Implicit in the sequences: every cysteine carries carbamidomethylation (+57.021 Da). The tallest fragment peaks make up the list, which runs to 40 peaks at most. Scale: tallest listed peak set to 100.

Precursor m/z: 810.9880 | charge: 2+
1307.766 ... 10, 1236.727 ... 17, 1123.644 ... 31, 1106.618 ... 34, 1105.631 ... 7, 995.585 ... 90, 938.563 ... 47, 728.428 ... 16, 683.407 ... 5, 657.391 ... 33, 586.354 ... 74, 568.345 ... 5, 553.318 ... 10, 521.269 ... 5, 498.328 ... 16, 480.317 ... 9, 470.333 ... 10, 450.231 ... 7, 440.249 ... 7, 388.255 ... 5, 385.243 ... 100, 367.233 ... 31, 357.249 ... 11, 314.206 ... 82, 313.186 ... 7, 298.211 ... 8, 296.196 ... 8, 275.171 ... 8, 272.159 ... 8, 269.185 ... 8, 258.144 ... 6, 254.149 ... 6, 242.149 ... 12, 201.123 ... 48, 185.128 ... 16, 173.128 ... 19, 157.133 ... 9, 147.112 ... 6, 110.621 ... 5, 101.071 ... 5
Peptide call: SLLAIQGPLAAPTLQK, high
Elemental formula: C74H129N19O21
Precursor error: +0.2 ppm
Species: Marchantia polymorpha
Precursor neutral mass: 1619.961 Da
Residues the ladder does not order: S1-L2, P8-L9, P12-T13
Peak identities:
1307.766 ... 10 [y13], 1236.727 ... 17 [y12], 1123.644 ... 31 [y11], 1106.618 ... 34 [y11-NH3], 1105.631 ... 7 [y11-H2O], 995.585 ... 90 [y10], 938.563 ... 47 [y9], 728.428 ... 16 [y7], 683.407 ... 5 [b7], 657.391 ... 33 [y6], 586.354 ... 74 [y5], 568.345 ... 5 [y5-H2O], 553.318 ... 10 [y11-H2O++], 521.269 ... 5 [?], 498.328 ... 16 [b5], 480.317 ... 9 [b5-H2O], 470.333 ... 10 [a5], 450.231 ... 7 [?], 440.249 ... 7 [PTLQ internal], 388.255 ... 5 [y3], 385.243 ... 100 [b4], 367.233 ... 31 [b4-H2O], 357.249 ... 11 [a4], 314.206 ... 82 [b3], 313.186 ... 7 [AIQ internal], 298.211 ... 8 [LLA internal], 296.196 ... 8 [b3-H2O], 275.171 ... 8 [y2], 272.159 ... 8 [?], 269.185 ... 8 [?], 258.144 ... 6 [y2-NH3], 254.149 ... 6 [?], 242.149 ... 12 [IQ internal], 201.123 ... 48 [b2], 185.128 ... 16 [LA internal], 173.128 ... 19 [a2], 157.133 ... 9 [LA-CO internal], 147.112 ... 6 [y1], 110.621 ... 5 [?], 101.071 ... 5 [immonium Q]

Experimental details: The sample comes from Marchantia polymorpha. Experimental condition: run type: fraction series; material: thallus with rhizoids; pooled conditions: Tak-1, Tak-2, Mpfer-1, Mpmri-1; extract: strong cation exchange fractionation; fraction: SCX fraction 6. The digesting enzyme was trypsin. The fragmentation method was HCD, and the measurements were made on Q Exactive Plus.